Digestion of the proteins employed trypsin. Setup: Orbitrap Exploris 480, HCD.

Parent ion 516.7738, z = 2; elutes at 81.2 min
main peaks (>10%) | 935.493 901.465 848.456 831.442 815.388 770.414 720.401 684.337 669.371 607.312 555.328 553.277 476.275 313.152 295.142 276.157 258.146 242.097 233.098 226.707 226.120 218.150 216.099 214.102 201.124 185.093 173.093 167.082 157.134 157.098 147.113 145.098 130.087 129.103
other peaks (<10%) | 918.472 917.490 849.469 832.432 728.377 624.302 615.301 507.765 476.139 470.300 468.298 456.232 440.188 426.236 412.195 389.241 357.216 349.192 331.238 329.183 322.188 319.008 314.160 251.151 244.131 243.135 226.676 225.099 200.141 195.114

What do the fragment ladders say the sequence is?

Precursor: m/z 516.7738; charge: 2+; neutral mass: 1031.533 Da.

Reading from the C-terminal end, the y series starts at water plus a proton (19.018):
y1 147.113: +128.095 = K
y2 276.157: +129.044 = E
y3 389.241: +113.084 = L/I
y4 476.275: +87.034 = S
y5 607.312: +131.037 = M
y6 720.401: +113.089 = L/I
y7 848.456: +128.055 = Q
y8 935.493: +87.037 = S
Gap from the last y ion to MH+: 97.05 = P

The b series goes from the N-terminus, and its starting value is a proton (1.007):
b2 185.093: +184.086 = a gap consistent with P + S
b3 313.152: +128.059 = Q
b4 426.236: +113.084 = L/I

The matching peptide is PSQIMSLEK; 1031.532 Da is its calculated mass. The masses do not tell L from I, so that choice is not read from the ladders.

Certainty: 99%
Identified fragments: [(129.103, "y(1)-H2O"), (130.087, "y(1)-NH3"), (147.113, "y(1)"), (157.098, "a(2)"), (167.082, "b(2)-H2O"), (185.093, "b(2)"), (258.146, "y(2)-H2O"), (276.157, "y(2)"), (295.142, "b(3)-H2O"), (313.152, "b(3)"), (329.183, "int(SQI)"), (389.241, "y(3)"), (426.236, "b(4)"), (476.275, "y(4)"), (507.765, "parent-H2O^2"), (607.312, "y(5)"), (720.401, "y(6)"), (831.442, "y(7)-NH3"), (848.456, "y(7)"), (917.490, "y(8)-H2O"), (918.472, "y(8)-NH3"), (935.493, "y(8)")]